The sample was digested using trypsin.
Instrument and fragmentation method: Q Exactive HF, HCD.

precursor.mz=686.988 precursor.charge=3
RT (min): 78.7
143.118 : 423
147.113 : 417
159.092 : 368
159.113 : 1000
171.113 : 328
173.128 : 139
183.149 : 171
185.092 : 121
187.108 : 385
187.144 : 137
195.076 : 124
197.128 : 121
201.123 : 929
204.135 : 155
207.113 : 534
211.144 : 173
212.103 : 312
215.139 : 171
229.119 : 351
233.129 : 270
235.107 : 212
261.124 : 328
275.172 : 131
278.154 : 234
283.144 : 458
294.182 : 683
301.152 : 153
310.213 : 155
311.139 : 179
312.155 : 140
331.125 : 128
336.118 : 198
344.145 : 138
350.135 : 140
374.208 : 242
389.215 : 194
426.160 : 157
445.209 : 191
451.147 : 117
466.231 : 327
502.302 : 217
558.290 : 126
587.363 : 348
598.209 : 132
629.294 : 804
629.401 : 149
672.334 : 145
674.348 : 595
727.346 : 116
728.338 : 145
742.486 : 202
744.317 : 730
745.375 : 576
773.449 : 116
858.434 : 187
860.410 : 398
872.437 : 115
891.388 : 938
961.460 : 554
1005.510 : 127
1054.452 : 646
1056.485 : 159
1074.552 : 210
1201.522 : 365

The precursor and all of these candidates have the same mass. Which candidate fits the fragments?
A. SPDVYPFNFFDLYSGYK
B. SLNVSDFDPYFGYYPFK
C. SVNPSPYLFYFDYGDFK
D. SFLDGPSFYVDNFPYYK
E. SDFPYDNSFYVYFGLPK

C, namely SVNPSPYLFYFDYGDFK. Looking at matched b and y ions, we get 2 for A, 3 for B, 12 for C, 2 for D and 2 for E.

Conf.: confident
Fragment ions:
147.113 y1
294.182 y2
466.231 y4
629.294 y5
744.317 y6
891.388 y7
1054.452 y8
1201.522 y9
187.108 b2
301.152 b3
858.434 b8
1005.510 b9
283.144 b3-H2O
727.346 b7-H2O
159.113 a2
336.118 internal DYG
374.208 internal PYL
445.209 internal PSPY
451.147 internal DYGD
558.290 internal PSPYL